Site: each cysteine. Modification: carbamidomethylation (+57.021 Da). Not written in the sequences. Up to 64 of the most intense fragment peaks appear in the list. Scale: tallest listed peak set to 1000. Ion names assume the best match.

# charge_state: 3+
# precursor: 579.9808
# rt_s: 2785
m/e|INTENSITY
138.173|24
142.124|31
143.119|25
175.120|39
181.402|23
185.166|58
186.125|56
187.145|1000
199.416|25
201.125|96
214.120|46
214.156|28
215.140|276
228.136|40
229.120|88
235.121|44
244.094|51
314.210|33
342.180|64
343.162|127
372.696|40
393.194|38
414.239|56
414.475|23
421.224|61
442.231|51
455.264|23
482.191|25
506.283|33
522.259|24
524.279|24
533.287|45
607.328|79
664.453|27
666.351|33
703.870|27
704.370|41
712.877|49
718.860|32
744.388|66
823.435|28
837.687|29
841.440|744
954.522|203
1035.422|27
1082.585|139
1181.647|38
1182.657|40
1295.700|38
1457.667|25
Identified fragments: {"175.120": "y1", "393.194": "y3", "506.283": "y4", "607.328": "y5", "744.388": "y6", "372.696": "y6++", "841.440": "y7", "421.224": "y7++", "954.522": "y8", "1082.585": "y9", "1181.647": "y10", "1295.700": "y11", "712.877": "y12++", "215.140": "b2", "314.210": "b3", "823.435": "y7-H2O", "533.287": "y9-NH3++", "703.870": "y12-H2O++", "187.145": "a2", "186.125": "internal NV-CO", "201.125": "internal VE-CO", "214.120": "internal NV", "228.136": "internal VQ", "229.120": "internal VE", "235.121": "internal PH", "244.094": "internal EN", "342.180": "internal NVQ", "343.162": "internal VEN", "442.231": "internal VENV", "455.264": "internal NVQL", "704.370": "y12-H2O++ M+1", "1182.657": "y10 M+1"}
Best hit: TIVENVQLPHTLMSR
Assignment confidence: very strong
Mods: none
Elemental formula: C75H128N22O23S
Monoisotopic mass: 1736.9243 Da
Precursor mass error: -2.2 ppm
Share of listed intensity explained: 87%
Species: Trichoplusia ni
Precursor neutral mass: 1736.921 Da
Order not shown by the fragments: T1-I2, M13-S14

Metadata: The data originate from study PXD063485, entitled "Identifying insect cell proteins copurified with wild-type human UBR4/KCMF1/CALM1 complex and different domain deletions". Organism: Trichoplusia ni. Experimental condition: strain: High Five cells; material: purified recombinant human UBR4/KCMF1/CALM1 complex with copurified insect proteins; extract: HisTrap affinity and size-exclusion purification. Protein cleavage by trypsin. These are HCD spectra acquired on Orbitrap Exploris 480.